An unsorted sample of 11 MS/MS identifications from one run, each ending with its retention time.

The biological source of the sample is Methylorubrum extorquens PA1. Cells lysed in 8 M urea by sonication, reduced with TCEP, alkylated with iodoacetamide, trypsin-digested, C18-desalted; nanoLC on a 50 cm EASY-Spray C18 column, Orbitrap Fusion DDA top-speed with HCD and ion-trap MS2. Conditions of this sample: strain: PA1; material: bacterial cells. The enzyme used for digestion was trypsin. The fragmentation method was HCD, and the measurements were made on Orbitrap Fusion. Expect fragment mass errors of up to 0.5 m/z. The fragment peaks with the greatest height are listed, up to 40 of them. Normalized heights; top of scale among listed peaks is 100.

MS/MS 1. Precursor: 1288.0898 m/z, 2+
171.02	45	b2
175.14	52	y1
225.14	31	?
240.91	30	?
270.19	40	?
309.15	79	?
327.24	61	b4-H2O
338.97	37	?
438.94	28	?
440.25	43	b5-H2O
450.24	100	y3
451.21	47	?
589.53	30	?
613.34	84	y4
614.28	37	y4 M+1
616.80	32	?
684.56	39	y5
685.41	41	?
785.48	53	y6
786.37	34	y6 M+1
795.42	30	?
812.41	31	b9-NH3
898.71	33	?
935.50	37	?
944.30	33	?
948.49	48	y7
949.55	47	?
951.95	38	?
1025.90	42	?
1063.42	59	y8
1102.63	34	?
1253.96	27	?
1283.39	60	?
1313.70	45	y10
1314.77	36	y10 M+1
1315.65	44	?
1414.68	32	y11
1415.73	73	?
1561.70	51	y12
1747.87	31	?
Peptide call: AVSSLGGQENAFTSYDYTAYFQR (0.99)
tR = 83.2 min

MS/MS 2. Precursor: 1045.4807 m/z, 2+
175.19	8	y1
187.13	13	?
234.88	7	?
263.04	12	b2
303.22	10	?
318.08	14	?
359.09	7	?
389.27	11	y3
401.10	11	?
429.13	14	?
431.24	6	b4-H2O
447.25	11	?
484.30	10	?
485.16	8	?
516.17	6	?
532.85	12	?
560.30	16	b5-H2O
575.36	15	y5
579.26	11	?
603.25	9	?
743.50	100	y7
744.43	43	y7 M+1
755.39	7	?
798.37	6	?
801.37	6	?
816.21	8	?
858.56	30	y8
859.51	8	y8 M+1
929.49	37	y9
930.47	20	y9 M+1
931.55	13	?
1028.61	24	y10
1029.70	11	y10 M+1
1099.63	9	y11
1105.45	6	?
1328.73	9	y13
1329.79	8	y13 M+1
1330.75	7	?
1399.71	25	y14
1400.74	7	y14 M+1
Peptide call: MMADEIANDAVADPAGELTR (0.99)
tR = 73.5 min

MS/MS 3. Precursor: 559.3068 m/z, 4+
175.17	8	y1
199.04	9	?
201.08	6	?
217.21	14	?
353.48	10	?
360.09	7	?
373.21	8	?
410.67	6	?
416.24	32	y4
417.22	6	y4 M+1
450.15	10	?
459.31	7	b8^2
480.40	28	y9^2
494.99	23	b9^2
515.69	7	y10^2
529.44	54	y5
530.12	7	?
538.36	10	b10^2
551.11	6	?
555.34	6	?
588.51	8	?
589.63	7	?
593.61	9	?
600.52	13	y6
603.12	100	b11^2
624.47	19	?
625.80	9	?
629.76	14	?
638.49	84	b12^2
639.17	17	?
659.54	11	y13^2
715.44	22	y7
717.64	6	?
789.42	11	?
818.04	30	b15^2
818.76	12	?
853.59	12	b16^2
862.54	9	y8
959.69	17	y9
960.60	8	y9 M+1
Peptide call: RRPAEPLPASEAPFDAIGLAR (0.99)
tR = 60.1 min

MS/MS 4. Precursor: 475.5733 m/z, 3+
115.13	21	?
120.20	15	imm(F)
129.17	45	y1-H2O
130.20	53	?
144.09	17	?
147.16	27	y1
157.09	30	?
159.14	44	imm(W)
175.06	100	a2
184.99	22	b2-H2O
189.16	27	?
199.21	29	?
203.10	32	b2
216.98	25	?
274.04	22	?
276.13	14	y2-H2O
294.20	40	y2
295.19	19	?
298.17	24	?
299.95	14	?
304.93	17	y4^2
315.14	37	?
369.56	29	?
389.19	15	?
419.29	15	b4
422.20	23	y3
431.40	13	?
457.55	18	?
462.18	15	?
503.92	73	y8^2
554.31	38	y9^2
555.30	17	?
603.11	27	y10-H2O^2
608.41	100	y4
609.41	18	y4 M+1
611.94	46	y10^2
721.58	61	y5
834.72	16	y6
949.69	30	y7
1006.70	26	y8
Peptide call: DSDTGDLLWKFK (0.99)
tR = 68.0 min

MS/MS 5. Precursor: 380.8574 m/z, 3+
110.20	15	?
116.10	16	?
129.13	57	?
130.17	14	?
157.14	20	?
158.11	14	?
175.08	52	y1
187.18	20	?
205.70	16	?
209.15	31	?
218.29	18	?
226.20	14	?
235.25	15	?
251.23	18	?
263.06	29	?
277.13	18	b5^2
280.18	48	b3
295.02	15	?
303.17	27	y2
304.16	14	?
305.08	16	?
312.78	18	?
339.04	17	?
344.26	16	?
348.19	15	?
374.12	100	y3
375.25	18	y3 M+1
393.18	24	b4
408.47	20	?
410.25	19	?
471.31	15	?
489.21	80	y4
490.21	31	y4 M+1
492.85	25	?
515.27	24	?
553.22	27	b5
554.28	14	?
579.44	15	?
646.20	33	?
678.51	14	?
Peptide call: AAHLC[Carbamidomethyl]VDAQR (0.99)
tR = 15.5 min

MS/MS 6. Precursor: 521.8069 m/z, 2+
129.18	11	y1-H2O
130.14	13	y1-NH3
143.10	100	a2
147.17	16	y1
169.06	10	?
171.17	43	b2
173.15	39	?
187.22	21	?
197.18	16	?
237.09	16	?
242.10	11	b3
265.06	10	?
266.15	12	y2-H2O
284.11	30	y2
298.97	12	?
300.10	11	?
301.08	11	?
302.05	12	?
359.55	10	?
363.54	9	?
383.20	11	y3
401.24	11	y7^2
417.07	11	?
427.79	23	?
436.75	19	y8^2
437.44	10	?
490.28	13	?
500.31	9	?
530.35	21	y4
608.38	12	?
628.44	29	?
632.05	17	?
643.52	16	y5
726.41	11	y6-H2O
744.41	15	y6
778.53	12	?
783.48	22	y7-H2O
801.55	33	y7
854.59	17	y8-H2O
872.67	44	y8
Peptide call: GLAGTLFVHK (0.99)
tR = 41.7 min

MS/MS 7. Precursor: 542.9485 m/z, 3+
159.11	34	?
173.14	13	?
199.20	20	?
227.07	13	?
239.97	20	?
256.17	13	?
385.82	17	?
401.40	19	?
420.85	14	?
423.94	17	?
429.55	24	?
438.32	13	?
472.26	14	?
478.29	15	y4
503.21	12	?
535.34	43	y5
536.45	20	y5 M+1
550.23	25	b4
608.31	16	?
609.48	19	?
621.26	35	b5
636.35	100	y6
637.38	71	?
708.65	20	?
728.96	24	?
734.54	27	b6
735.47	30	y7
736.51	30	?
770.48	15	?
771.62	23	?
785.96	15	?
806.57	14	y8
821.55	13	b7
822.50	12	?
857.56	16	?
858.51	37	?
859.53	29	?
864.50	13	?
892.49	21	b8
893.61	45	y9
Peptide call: MRFDALSAVTGPYAK (0.99)
tR = 64.0 min

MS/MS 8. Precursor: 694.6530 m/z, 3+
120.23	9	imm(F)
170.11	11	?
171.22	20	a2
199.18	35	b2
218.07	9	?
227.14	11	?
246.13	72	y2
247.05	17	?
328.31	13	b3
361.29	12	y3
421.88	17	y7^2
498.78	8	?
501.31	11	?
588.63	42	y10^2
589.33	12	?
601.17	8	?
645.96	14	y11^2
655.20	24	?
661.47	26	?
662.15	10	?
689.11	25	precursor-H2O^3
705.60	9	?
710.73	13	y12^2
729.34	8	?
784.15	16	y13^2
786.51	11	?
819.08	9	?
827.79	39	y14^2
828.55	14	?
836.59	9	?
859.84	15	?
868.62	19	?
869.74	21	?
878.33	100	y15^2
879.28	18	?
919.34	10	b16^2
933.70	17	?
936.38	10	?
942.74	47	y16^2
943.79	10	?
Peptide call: TPETSFEDFADRLPDDAR (0.99)
tR = 68.8 min

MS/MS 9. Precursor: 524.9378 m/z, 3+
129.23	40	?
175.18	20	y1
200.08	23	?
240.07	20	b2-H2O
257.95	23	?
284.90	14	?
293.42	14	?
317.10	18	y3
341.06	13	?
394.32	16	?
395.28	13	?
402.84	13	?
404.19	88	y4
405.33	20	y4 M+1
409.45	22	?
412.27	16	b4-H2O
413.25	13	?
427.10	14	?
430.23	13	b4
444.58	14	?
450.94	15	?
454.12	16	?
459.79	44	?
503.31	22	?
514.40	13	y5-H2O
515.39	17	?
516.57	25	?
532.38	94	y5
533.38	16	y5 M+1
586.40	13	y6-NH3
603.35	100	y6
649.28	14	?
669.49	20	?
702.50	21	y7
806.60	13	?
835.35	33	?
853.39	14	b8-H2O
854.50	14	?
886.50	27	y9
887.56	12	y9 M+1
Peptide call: EQTAKEPSVAQSAAR (0.99)
tR = 15.7 min

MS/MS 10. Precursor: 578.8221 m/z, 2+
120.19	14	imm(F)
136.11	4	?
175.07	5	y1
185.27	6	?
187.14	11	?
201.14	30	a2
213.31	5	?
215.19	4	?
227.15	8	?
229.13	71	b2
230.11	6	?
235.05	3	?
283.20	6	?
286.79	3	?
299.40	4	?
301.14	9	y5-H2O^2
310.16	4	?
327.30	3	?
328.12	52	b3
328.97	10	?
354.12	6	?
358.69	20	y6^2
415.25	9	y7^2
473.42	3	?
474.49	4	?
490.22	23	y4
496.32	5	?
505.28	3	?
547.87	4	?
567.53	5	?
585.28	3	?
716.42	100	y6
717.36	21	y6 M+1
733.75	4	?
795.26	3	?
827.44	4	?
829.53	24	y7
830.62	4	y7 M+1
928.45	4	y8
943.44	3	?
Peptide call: DLVLPEPFAR (0.99)
tR = 81.8 min

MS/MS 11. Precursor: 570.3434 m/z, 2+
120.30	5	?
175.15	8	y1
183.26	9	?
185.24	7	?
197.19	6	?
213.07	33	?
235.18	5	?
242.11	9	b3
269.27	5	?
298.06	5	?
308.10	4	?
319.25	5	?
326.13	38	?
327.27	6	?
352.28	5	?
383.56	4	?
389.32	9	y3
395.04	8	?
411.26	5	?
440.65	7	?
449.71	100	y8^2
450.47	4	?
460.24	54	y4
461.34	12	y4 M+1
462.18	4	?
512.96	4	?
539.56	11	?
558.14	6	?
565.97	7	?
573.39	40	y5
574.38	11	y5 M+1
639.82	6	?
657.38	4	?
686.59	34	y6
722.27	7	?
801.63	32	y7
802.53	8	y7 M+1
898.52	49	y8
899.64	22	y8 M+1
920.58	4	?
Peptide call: AGLPDLIATLR (0.99)
tR = 85.3 min